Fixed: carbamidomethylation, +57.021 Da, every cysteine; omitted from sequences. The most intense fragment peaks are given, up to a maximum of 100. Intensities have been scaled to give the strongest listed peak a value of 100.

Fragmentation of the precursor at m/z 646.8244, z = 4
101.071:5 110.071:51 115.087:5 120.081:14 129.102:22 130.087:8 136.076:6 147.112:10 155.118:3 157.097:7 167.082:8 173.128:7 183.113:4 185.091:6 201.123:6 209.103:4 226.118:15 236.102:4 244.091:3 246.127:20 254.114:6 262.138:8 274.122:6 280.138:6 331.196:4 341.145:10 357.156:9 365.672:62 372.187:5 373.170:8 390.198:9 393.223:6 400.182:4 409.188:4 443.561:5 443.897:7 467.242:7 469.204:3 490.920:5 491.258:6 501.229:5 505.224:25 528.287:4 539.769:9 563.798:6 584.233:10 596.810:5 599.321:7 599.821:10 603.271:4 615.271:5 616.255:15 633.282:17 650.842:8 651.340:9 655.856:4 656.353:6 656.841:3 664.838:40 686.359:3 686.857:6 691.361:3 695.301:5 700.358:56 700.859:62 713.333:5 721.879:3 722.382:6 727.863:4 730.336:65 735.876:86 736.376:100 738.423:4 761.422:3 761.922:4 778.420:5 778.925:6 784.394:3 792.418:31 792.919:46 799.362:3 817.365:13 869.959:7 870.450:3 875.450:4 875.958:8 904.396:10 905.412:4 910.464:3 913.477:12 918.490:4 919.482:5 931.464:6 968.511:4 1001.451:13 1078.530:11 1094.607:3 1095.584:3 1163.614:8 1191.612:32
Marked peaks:
736.376  b(12)++ M+1
735.876  b(12)++
730.336  y(6)+
700.859  b(11)++ M+1
365.672  y(6)++
700.358  b(11)++
110.071  imm(H)
792.919  b(13)++ M+1
664.838  b(10)++
1191.612  b(9)+
792.418  b(13)++
505.224  y(4)+
129.102  y(1)-H2O+
246.127  a(2)+
633.282  y(5)+
616.255  y(5)-NH3+
226.118  PQ internal
120.081  imm(F)
817.365  y(7)+
1001.451  y(9)+
1078.530  b(8)+
341.145  PQD internal
584.233  PQDQD internal
147.112  y(1)+
904.396  y(8)+
390.198  y(3)+
651.340  b(17)+++
539.769  b(8)++
357.156  y(6)-NH3++
262.138  y(2)+
875.958  b(15)-H2O++ M+1
373.170  y(3)-NH3+
167.082  PS-H2O internal
130.087  y(1)-NH3+
1163.614  a(9)+
443.897  b(10)+++ M+1
467.242  b(11)+++
157.097  PS-CO internal
185.091  PS internal
274.122  b(2)+
280.138  HAA internal
491.258  b(12)+++ M+1
931.464  b(7)+
393.223  LHAA internal
501.229  y(9)++
490.920  b(12)+++
443.561  b(10)+++
372.187  y(3)-H2O+
101.071  imm(Q)
615.271  y(5)-H2O+
400.182  y(7)-H2O++
875.450  b(15)-H2O++
209.103  HA internal
409.188  y(7)++
799.362  y(7)-H2O+
784.394  b(6)+
244.091  QD internal
469.204  PQDQ internal
Best candidate: CLWRPAFFLHAALPSSPQDQDK [confident]
Modified residues: only the fixed ones; Formula: C118H174N32O32S; Mass error: -0.3 ppm; Share of listed intensity explained: 83%; Cleavages seen: 17 of 21; Observed mass: 2583.268 Da

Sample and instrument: In terms of species, the sample is from Mus musculus. Sample details: genotype: wild type; material: intestine; extract: integral membrane fraction (carbonate-extracted); time: adult. The digesting enzyme was trypsin.